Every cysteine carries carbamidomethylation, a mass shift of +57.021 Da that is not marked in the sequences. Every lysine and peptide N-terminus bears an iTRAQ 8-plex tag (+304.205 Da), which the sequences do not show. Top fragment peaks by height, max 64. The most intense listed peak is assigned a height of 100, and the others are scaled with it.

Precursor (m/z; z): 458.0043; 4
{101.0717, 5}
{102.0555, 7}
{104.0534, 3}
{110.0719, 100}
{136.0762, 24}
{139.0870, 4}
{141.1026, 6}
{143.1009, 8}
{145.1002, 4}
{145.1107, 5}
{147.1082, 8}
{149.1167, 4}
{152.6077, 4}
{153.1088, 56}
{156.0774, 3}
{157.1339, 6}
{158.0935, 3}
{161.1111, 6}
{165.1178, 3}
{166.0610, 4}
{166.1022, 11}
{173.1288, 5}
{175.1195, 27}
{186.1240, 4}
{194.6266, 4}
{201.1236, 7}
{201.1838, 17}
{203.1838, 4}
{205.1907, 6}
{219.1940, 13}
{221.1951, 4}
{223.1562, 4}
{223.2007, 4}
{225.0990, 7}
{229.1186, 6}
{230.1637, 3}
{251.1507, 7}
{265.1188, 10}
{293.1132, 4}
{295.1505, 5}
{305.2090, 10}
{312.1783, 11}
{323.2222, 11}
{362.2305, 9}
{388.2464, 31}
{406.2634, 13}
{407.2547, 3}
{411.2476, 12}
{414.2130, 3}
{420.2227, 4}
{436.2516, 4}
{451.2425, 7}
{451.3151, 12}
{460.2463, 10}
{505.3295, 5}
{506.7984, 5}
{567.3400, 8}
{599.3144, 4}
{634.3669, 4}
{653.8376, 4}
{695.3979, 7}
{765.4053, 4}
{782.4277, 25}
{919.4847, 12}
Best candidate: TVEYLHSQGVVHR [99%]
Elemental formula: C74[13C]7H129N24[15N]O23; Theoretical neutral mass: 1827.9898 Da; Precursor mass error: -1.0 ppm; Cleavages seen: 10 of 12; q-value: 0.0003; Stretches of unproven order: Y4-L5, G9-V10
Matched peaks: 101.0717 is Q immonium, 102.0555 is E immonium, 110.0719 is H immonium, 136.0762 is Y immonium, 158.0935 is y1-17, 175.1195 is y1, 201.1236 is internal VE-28, 223.1562 is internal LH-28, 225.0990 is internal HS, 229.1186 is internal VE, 251.1507 is internal LH, 265.1188 is internal EY-28, 293.1132 is internal EY, 295.1505 is y2-17, 312.1783 is y2, 406.2634 is b1, 411.2476 is y3, 414.2130 is internal YLH, 451.2425 is y8-18(2+), 460.2463 is y8(2+), 505.3295 is b2, 567.3400 is y5, 634.3669 is b3, 653.8376 is y11-18(2+), 695.3979 is y6, 765.4053 is y7-17, 782.4277 is y7, 919.4847 is y8

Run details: The protein sample was treated with trypsin for digestion. Instrument | Q Exactive.